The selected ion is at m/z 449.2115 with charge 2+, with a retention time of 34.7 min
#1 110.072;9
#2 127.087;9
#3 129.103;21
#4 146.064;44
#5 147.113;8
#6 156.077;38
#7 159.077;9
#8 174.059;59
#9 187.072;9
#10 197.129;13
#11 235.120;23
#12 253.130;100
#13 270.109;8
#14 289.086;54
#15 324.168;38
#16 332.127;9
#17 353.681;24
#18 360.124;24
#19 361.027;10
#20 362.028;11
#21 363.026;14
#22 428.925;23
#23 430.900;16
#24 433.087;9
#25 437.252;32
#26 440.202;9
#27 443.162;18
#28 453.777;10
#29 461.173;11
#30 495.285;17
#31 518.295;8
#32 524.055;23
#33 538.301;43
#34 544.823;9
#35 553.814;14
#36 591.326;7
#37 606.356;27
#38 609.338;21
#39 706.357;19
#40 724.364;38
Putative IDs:
  [+42.0106]-MDATIAPH (secure)
Modified residues: acetylation on the N-terminus | Mass error: +2.5 ppm | Organism: Homo sapiens | Precursor neutral mass: 896.408 Da
Fragment matches:
| m/z | ion |
|---|---|
| 156.077 | y(1) +H |
| 253.130 | y(2) +P |
| 324.168 | y(3) +A |
| 437.252 | y(4) +I |
| 538.301 | y(5) +T |
| 609.338 | y(6) +A |
| 724.364 | y(7) +D |
| 174.059 | b(1) +[+42.0106]-M |
| 289.086 | b(2) +D |
| 360.124 | b(3) +A |
| 461.173 | b(4) +T |
| 235.120 | y(2)-18 |
| 591.326 | y(6)-18 |
| 706.357 | y(7)-18 |
| 353.681 | y(7)-18(2+) |
| 443.162 | b(4)-18 |
| 146.064 | a(1) |
| 332.127 | a(3) |
| 440.202 | prec-18(2+) |
| 159.077 | internal DA-28 |
| 187.072 | internal DA |
| 110.072 | immonium H |

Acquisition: Source species: Homo sapiens. Acquired with HCD fragmentation.